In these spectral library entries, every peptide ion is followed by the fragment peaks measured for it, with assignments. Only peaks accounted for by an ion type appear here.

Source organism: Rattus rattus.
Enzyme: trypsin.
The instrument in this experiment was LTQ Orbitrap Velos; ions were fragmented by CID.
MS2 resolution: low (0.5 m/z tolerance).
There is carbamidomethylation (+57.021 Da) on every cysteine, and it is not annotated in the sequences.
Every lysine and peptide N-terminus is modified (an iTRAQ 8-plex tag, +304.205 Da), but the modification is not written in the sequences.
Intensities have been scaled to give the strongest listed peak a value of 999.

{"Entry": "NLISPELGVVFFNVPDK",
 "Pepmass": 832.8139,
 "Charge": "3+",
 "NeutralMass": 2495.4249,
 "peakList": [[451.4, 34, "y1"], [564.9, 29, "b8^2+"], [614.5, 88, "b9^2+"], [663.5, 656, "y3"], [664.5, 175, "y3 iso1"], [732.5, 21, "b4"], [737.7, 89, "b11^2+"], [762.6, 47, "y4"], [763.5, 11, "y4 iso1"], [868.3, 34, "b13^2+"], [876.6, 60, "y5"], [877.6, 22, "y5 iso1"], [917.9, 999, "b14^2+"], [1023.7, 27, "y6"], [1024.6, 16, "y6 iso1"], [1071.7, 12, "b7"], [1128.7, 26, "b8"], [1170.8, 17, "y7"], [1227.7, 39, "b9"], [1228.8, 26, "b9 iso1"], [1326.8, 38, "b10"], [1327.8, 15, "b10 iso1"]]}
Posterior probability: 0.99

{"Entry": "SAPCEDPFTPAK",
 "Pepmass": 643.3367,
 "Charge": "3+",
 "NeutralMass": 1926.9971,
 "peakList": [[310.4, 296, "y3^2+"], [360.8, 135, "y4^2+ or b4^2+"], [392.4, 43, "b1"], [445.4, 46, "b2-H2O"], [451.4, 241, "y1"], [452.4, 37, "y1 iso1"], [463.3, 198, "b2"], [464.3, 26, "b2 iso1"], [473.9, 433, "b6-H2O^2+ or y6-H2O^2+"], [482.9, 169, "b6^2+ or y6^2+"], [522.4, 154, "y2"], [523.4, 27, "y2 iso1"], [531.3, 261, "b7^2+ or y7-H2O^2+"], [619.4, 999, "y3"], [620.5, 110, "y3 iso1"], [655.5, 503, "b9^2+"], [695.0, 101, "b10-H2O^2+"], [720.5, 184, "y4"], [721.5, 49, "y4 iso1"], [733.6, 53, "y10^2+"], [739.5, 36, "b11^2+"], [849.5, 101, "b5 or y5-H2O"], [946.5, 96, "b6-H2O or y6-H2O"], [964.5, 715, "b6"], [965.5, 228, "b6 iso1"], [1208.6, 80, "b8"], [1209.6, 39, "b8 iso1"], [1309.6, 154, "b9"], [1310.6, 90, "b9 iso1"]]}
Posterior probability: 0.99

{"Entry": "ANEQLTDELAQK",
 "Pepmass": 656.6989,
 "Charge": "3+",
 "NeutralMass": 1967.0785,
 "peakList": [[290.3, 45, "y2^2+"], [325.9, 42, "y3^2+"], [376.4, 111, "b1"], [430.9, 173, "b5^2+"], [451.4, 999, "y1"], [452.4, 139, "y1 iso1"], [481.4, 182, "b6^2+"], [490.4, 67, "b2"], [538.9, 209, "b7^2+"], [561.4, 156, "y2-H2O"], [562.4, 518, "y2-NH3"], [563.4, 104, "y2-NH3 iso1"], [579.4, 832, "y2"], [580.5, 157, "y2 iso1"], [594.5, 250, "b8-H2O^2+"], [603.5, 802, "b8^2+"], [660.1, 508, "b9^2+"], [686.6, 86, "b10-H2O^2+"], [695.6, 600, "b10^2+"], [747.5, 242, "b4"], [748.5, 62, "b4 iso1"], [759.7, 44, "b11^2+"], [763.6, 132, "y4"], [860.6, 412, "b5"], [861.6, 126, "b5 iso1"], [943.6, 55, "b6-H2O"], [961.6, 286, "b6"], [962.6, 102, "b6 iso1"], [1076.6, 74, "b7"], [1205.6, 359, "b8"], [1206.6, 142, "b8 iso1"], [1389.7, 55, "b10"]]}
Posterior probability: 0.99

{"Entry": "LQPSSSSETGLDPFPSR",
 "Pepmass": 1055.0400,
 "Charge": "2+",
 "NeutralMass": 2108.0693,
 "peakList": [[342.3, 22, "y3-NH3"], [359.4, 25, "y3"], [418.4, 115, "b1"], [419.5, 20, "b1 iso1"], [518.4, 19, "a2"], [546.4, 219, "b2"], [547.3, 36, "b2 iso1"], [585.4, 25, "y5-H2O"], [586.4, 26, "y5-NH3"], [603.4, 999, "y5"], [604.4, 322, "y5 iso1"], [904.6, 15, "b6"], [989.6, 56, "y9"], [990.7, 28, "y9 iso1"], [1120.6, 34, "b8"], [1121.7, 14, "b8 iso1"], [1203.6, 14, "b9-H2O"], [1205.7, 21, "y11"], [1206.8, 17, "y11 iso1"], [1221.7, 28, "b9"], [1391.9, 40, "b11"], [1392.9, 25, "b11 iso1"], [1488.9, 40, "b12-H2O"], [1506.8, 871, "b12"], [1507.8, 606, "b12 iso1"], [1545.7, 22, "y15-H2O"], [1563.7, 257, "y15"], [1673.8, 32, "y16-H2O"], [1674.8, 90, "y16-NH3"], [1675.8, 111, "y16-NH3 iso1"], [1691.8, 67, "y16"], [1692.9, 71, "y16 iso1"], [1751.0, 24, "b14"], [1752.0, 25, "b14 iso1"]]}
Posterior probability: 0.99

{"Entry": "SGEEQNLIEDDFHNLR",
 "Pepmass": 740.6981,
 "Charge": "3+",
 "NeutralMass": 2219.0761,
 "peakList": [[392.4, 93, "b1"], [401.5, 46, "y6^2+"], [402.4, 190, "y3"], [449.4, 49, "b2"], [458.8, 77, "y7^2+"], [475.4, 264, "b6^2+"], [514.5, 116, "y8-H2O^2+"], [523.4, 105, "y8^2+"], [531.9, 540, "b7^2+"], [539.3, 238, "y4"], [540.3, 77, "y4 iso1"], [578.3, 250, "b3"], [579.7, 135, "b8-H2O^2+ or y9^2+"], [636.6, 47, "y10^2+"], [686.5, 233, "y5"], [687.5, 82, "y5 iso1"], [693.6, 44, "y11^2+"], [707.4, 263, "b4"], [708.5, 62, "b4 iso1"], [801.5, 216, "y6"], [802.5, 111, "y6 iso1"], [835.5, 280, "b5"], [836.5, 99, "b5 iso1"], [910.2, 115, "b13^2+"], [916.5, 451, "y7"], [917.5, 167, "y7 iso1"], [949.5, 667, "b6"], [950.5, 305, "b6 iso1"], [966.9, 46, "b14^2+"], [1027.5, 141, "y8-H2O"], [1045.5, 999, "y8"], [1046.5, 548, "y8 iso1"], [1062.6, 364, "b7"], [1063.6, 217, "b7 iso1"], [1158.6, 450, "y9"], [1159.6, 250, "y9 iso1"], [1175.7, 82, "b8"], [1176.7, 61, "b8 iso1"], [1271.7, 48, "y10"], [1534.7, 44, "b11"]]}
Posterior probability: 0.99